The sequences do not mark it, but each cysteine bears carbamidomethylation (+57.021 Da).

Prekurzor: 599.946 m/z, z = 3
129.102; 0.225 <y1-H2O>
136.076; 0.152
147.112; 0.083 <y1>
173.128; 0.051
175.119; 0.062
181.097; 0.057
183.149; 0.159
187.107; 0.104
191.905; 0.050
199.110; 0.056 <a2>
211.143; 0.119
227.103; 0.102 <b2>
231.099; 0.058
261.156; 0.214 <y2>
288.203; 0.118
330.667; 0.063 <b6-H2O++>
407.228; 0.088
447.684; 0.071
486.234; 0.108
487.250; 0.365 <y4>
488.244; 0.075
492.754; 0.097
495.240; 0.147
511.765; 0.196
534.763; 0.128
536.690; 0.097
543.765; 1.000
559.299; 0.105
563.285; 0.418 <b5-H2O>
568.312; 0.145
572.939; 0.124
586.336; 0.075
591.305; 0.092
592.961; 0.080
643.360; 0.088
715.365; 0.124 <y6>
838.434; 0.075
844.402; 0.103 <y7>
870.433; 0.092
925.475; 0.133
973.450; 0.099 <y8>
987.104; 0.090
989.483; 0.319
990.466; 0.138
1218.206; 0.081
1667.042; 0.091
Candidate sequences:
1. EPKPEPM(ox)EEDLPENK: secure
Modifications: oxidation on M7
Chemical formula: C76H120N18O30S
Calculated monoisotopic mass: 1796.8138 Da
Matched intensity: 28%
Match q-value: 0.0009
Stretches of unproven order: E1-P2, K3-M7, D10-L11, P12-E13

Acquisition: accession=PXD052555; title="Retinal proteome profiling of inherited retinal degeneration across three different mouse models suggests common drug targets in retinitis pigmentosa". The biological source of the sample is Mus musculus. The sample: material: retina; genotype: Pde6b rd10 homozygous; health: retinitis pigmentosa model; time: postnatal day 38; setting: dark rearing to postnatal day 28, then cyclic light rearing for 9 days; sex: female. Protease used: trypsin. The instrument in this experiment was Q Exactive; ions were fragmented by HCD.